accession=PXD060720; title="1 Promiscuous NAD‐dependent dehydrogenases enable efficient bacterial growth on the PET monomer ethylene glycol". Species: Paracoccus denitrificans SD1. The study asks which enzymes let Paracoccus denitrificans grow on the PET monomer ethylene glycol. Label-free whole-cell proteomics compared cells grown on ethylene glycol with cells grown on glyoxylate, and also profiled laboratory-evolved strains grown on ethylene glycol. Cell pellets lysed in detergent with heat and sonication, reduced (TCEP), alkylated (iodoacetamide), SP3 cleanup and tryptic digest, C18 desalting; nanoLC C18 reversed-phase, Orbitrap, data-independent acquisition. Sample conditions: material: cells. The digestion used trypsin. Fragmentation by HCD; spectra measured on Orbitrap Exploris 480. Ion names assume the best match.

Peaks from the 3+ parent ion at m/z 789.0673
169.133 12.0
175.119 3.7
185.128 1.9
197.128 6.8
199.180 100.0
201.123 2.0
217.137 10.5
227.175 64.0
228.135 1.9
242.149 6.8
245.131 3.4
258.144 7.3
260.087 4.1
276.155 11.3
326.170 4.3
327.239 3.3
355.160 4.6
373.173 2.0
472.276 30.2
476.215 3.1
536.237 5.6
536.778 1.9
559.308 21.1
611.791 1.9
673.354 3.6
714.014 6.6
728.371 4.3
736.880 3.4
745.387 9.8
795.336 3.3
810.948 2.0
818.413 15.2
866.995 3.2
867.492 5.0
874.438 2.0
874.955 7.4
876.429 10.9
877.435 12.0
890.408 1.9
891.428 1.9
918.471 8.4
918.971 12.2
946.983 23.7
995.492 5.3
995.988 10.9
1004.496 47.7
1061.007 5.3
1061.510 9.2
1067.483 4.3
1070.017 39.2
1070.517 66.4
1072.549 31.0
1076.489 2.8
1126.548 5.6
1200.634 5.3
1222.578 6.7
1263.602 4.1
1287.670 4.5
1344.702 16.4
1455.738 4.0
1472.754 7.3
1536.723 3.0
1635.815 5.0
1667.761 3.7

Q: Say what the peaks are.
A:
ion	m/z
y2 +EK	276.155
y4 +PV	472.276
y5 +S	559.308
y6 +W	745.387
y7 +M	876.429
y9 +PV	1072.549
y9 2+	536.778
y10 +K	1200.634
y11 +S	1287.670
y12 +G	1344.702
y13 +Q	1472.754
y13 2+	736.880
y14 +Y	1635.815
y14 2+	818.413
y15 2+ +L	874.955
y16 2+ +S	918.471
y17 2+ +G	946.983
y18 2+ +N[Deamidated]	1004.496
y19 2+ +M	1070.017
y20 2+ +L	1126.548
b2 +LL	227.175
b18 2+	995.988
y2-H2O	258.144
y13-NH3	1455.738
y18-H2O 2+	995.492
y19-H2O 2+	1061.007
a2	199.180
internal-PV-CO	169.133
internal-PV	197.128
internal-SL	201.123
internal-LM-CO	217.137
internal-LM	245.131
internal-N[Deamidated]GS	260.087
internal-PVE	326.170
internal-N[Deamidated]GSL	373.173
y7 13C	877.435
y16 2+ 13C	918.971
y19-H2O 2+ 13C	1061.510
y19 2+ 13C	1070.517

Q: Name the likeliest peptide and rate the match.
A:
1. LLMN[Deamidated]GSLYQGSKPVMWSPVEK (0.99)

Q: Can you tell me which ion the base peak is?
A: m/z 199.180 is identified as a2, representing the first 2 residues (LL), charge 1+, minus CO.

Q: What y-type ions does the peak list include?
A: y2, y4, y5, y6, y7, y9, y10, y11, y12, y13, y14, y15, y16, y17, y18, y19 and y20.

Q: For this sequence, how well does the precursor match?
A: The error is -2.4 ppm relative to the theoretical m/z of 789.0692.